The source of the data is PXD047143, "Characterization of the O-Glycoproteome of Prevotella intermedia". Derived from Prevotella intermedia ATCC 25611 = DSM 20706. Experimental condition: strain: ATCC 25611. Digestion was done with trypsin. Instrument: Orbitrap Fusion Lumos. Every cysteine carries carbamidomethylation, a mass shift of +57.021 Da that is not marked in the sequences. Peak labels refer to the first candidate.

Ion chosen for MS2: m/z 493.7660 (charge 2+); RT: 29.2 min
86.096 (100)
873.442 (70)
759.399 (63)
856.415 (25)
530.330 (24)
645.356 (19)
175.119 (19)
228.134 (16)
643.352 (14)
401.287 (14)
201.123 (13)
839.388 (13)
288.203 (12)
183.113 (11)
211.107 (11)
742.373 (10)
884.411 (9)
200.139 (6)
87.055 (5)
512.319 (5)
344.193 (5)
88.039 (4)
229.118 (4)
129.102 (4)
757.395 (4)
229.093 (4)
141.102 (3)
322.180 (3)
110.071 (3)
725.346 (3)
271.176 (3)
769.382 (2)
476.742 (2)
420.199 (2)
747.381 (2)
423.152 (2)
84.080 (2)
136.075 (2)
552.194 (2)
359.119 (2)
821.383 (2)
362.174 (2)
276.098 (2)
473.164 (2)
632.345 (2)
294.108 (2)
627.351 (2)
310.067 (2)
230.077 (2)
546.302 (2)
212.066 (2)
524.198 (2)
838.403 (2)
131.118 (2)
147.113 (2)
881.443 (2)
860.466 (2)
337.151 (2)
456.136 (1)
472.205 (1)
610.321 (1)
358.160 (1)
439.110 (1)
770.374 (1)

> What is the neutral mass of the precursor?
985.517 Da, obtained as 2 × (m/z − 1.00728).

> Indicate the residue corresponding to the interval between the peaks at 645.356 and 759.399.
Delta = 114.043; match: asparagine (N) (residue mass 114.043).

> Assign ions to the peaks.
175.12  y1 +R
288.20  y2 +L
401.29  y3 +L
530.33  y4 +E
645.36  y5 +D
759.40  y6 +N
873.44  y7 +N
228.13  b2 +IN
271.18  y2-NH3
512.32  y4-H2O
627.35  y5-H2O
742.37  y6-NH3
856.42  y7-NH3
211.11  b2-NH3
200.14  a2
229.09  int NN
230.08  int ND
358.16  int DEL
359.12  int NDE
472.21  int NDEL
473.16  int NNDE
86.10  imm L/I
87.06  imm N
88.04  imm D

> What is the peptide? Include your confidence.
- INNDELLR - 99%